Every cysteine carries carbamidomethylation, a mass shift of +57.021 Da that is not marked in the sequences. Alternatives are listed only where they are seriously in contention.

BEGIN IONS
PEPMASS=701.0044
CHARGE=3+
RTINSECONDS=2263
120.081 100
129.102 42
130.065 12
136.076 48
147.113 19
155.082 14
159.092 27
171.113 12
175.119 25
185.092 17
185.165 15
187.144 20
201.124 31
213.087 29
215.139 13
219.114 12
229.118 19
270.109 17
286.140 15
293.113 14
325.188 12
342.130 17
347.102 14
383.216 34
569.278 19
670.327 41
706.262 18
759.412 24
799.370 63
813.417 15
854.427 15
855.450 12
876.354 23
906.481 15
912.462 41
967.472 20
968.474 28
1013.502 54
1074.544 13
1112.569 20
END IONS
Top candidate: LGPDFCADIVTIETADHAR
ID confidence: 0.99
Modifications: only the fixed ones
Formula: C90H141N25O31S
Monoisotopic mass: 2099.9946 Da
Precursor mass error: -1.5 ppm
Intensity explained: 61%
Bonds covered: 10 of 18
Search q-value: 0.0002
Protein match: Major vault protein (MVP, Q5ZMI4)
Position in protein: 519-537
Precursor neutral mass: 2099.991 Da
Stretches of unproven order: L1-G2, P3-D8, A15-D16, H17-A18
What each peak is:
| m/z | ion |
|---|---|
| 120.081 | F immonium |
| 155.082 | int(GP) |
| 171.113 | b2 |
| 175.119 | y1 |
| 185.092 | int(PD-CO) |
| 187.144 | int(TI-CO) |
| 201.124 | int(VT) |
| 213.087 | int(PD) |
| 215.139 | int(TI) |
| 229.118 | int(DI) |
| 270.109 | int(GPD) |
| 347.102 | int(CAD) |
| 383.216 | y3 |
| 569.278 | y5 |
| 670.327 | y6 |
| 799.370 | y7 |
| 876.354 | b8 |
| 912.462 | y8 |
| 1013.502 | y9 |
| 1112.569 | y10 |

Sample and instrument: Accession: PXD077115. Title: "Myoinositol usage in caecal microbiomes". Derived from Gallus gallus. Recorded for this sample: material: enrichment culture cell pellet from caecal digesta; treatment: 13C-labelled myo-inositol, 1 mM; dose: 1 mM; time: 8 hour incubation; medium: anaerobic minimal medium, 39 °C. The protease here was trypsin. The instrument was Q Exactive HF, and the fragmentation method was HCD.